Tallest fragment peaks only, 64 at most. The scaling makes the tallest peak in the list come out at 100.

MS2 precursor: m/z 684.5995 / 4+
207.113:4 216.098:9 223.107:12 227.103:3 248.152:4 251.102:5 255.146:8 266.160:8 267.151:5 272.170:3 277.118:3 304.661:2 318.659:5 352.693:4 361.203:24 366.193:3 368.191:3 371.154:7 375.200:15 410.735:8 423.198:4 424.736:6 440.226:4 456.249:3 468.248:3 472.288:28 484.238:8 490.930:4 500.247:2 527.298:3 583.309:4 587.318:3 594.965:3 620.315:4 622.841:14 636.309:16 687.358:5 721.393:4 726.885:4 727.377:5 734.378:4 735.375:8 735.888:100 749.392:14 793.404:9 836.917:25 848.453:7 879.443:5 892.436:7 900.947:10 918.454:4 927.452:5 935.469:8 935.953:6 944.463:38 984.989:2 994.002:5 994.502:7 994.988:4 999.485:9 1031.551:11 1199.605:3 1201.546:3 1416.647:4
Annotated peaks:
216.098	internal-SQ
227.103	internal-PE
248.152	b(2)-18
255.146	y(2)-17
266.160	b(2)
272.170	y(2)
318.659	b(6)^2
366.193	b(7)-18^2
371.154	internal-PSGE
375.200	b(7)^2
424.736	b(8)^2
440.226	internal-PEGR
468.248	b(9)^2
472.288	y(4)
484.238	internal-PSGEI
490.930	y(13)^3
583.309	internal-PSGEIV
587.318	y(5)
622.841	y(11)^2
636.309	b(6)
687.358	y(12)^2
726.885	y(13)-18^2
727.377	y(13)-17^2
734.378	y(6)
735.888	y(13)^2
749.392	b(7)
793.404	y(14)^2
836.917	y(15)^2
848.453	b(8)
892.436	b(17)-18^2
900.947	y(16)^2
918.454	b(9)-17
935.469	y(17)-18^2
935.953	y(17)-17^2
944.463	y(17)^2
984.989	y(18)-18^2
994.002	y(18)^2
994.502	y(18)^2 13C
1031.551	y(9)
Candidate: HKPSGEIVSQSDPEGRPTVFDSLPR
Estimated confidence: near certain, 99%
Other contenders: n/a
Modifications: none
Elemental formula: C118H187N35O40
From protein: Pseudouridine synthase (Rmet_2034, Q1LLR3)
Species: Cupriavidus metallidurans
Precursor neutral mass: 2734.369 Da

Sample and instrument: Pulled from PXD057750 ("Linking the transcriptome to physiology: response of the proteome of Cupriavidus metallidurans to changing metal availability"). organism=Cupriavidus metallidurans CH34. Experimental condition: medium: Tris-buffered mineral salt medium with sodium gluconate. Proteins were cut into peptides with trypsin. Run on Orbitrap Exploris 480, fragmented with HCD.